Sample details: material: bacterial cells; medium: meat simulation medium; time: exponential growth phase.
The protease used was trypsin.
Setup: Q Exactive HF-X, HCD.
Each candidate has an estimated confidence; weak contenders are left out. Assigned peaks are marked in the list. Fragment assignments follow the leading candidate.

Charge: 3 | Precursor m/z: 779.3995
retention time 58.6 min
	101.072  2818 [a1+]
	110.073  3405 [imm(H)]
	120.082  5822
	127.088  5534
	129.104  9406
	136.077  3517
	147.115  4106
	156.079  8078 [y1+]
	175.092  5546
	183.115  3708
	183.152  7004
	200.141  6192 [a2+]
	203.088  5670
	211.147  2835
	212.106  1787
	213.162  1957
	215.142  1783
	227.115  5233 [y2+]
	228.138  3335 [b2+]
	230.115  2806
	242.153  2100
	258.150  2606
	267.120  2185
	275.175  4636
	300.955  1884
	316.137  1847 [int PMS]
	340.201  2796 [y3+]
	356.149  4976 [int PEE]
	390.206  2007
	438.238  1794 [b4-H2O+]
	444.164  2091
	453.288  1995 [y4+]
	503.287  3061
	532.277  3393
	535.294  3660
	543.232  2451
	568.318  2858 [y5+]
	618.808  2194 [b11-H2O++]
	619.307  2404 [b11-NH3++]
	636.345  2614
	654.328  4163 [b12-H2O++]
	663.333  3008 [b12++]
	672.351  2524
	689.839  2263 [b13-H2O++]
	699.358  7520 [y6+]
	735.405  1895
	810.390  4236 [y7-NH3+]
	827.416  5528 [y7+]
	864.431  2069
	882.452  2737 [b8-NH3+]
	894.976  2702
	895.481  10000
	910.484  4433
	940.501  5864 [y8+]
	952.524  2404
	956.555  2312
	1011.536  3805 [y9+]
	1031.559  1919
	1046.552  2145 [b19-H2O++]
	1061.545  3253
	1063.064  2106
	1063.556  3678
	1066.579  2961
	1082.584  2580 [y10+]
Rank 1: QVDLKPMSPEEAALQMDLLAH (99%)
Modified residues: none; Theoretical neutral mass: 2335.1552 Da; Backbone bonds with an ion: 11 of 20; Protein: Ribosome hibernation promoting factor (raiA, A0AB35G175); Observed mass: 2335.177 Da